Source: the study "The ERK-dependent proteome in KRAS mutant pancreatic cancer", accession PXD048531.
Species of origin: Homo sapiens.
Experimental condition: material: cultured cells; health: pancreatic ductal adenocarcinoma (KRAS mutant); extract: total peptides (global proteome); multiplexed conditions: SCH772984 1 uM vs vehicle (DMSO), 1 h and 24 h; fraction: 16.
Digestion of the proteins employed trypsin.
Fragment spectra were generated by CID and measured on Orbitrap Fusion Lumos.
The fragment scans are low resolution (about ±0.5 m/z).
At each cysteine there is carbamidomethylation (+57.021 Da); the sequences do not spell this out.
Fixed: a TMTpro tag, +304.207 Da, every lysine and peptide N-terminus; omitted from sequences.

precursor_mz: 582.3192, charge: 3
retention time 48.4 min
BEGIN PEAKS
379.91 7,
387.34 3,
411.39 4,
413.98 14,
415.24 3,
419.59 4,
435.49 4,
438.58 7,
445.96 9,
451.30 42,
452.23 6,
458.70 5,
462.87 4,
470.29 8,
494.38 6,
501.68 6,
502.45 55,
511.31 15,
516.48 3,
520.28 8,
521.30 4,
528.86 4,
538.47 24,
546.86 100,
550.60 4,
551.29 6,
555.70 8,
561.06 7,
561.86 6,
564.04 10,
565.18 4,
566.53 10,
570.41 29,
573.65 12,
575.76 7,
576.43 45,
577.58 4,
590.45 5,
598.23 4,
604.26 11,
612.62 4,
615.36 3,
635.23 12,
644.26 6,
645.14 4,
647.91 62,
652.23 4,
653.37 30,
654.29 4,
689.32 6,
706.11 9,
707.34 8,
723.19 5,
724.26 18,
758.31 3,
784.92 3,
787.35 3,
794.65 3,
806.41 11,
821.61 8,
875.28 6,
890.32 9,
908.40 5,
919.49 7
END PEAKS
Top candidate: QECVSLADSK
Probability correct: 99%
Runners-up: -
PTMs: only the fixed ones
Formula: C61[13C]14H127N15[15N]4O25S
Calculated mass: 1743.9322 Da
Mass error: +2.0 ppm
Intensity explained: 59%
Species: Homo sapiens
Measured neutral mass: 1743.936 Da
Identified fragments: y1 451.30; y2 538.47; y3 653.37; y4 724.26; y6^2+ 462.87; b4 821.61; b5 908.40; b6^2+ 511.31; b7^2+ 546.86; b8^2+ 604.26; b9^2+ 647.91; y2-H2O 520.28; b5-H2O^2+ 445.96; b6-H2O^2+ 502.45; p-H2O^3+ 576.43; y1 isotope 452.23; y3 isotope 654.29